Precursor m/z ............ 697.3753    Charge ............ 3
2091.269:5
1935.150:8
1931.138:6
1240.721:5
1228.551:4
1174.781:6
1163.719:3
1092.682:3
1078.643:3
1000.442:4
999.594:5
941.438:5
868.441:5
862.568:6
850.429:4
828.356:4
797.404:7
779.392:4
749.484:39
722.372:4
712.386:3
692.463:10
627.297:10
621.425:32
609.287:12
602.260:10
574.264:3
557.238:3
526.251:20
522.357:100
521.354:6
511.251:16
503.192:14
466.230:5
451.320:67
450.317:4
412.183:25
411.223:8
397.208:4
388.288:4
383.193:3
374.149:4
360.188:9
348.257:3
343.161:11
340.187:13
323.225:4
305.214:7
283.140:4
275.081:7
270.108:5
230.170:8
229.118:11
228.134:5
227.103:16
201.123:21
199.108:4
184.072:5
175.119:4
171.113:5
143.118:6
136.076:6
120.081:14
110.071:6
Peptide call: DLNC(+57.02)VPEIADTLGAVAK(+304.21) (confident, 99%)
Precursor mass error: -0.4 ppm | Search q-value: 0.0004 | Observed mass: 2089.104 Da
Annotation:
m/z 143.118: internal LG-28
m/z 171.113: internal LG
m/z 199.108: internal PE-28
m/z 201.123: a2
m/z 227.103: internal PE
m/z 228.134: internal LN
m/z 229.118: b2
m/z 275.081: internal NC(+57.02)
m/z 305.214: intact tag
m/z 340.187: internal PEI
m/z 343.161: b3
m/z 374.149: internal NC(+57.02)V
m/z 411.223: internal PEIA
m/z 451.320: y1
m/z 503.192: b4
m/z 522.357: y2
m/z 526.251: internal PEIAD
m/z 574.264: a5
m/z 602.260: b5
m/z 621.425: y3
m/z 627.297: internal PEIADT
m/z 692.463: y4
m/z 749.484: y5
m/z 828.356: b7
m/z 862.568: y6
m/z 941.438: b8
m/z 1078.643: y8
m/z 1228.551: b11

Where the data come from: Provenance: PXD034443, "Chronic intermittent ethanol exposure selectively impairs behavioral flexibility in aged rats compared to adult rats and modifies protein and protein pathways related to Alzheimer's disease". The sample is from Rattus norvegicus. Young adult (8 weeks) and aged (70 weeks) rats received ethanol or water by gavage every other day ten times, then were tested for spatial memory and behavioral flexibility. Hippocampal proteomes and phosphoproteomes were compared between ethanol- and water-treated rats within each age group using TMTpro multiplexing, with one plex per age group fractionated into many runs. Experimental condition: material: hippocampus; time: young adult (8 weeks old at start); tmt mix: ethanol gavage and water gavage rats; fraction: 18. Protein cleavage by trypsin. Note that the instrument was Q Exactive HF.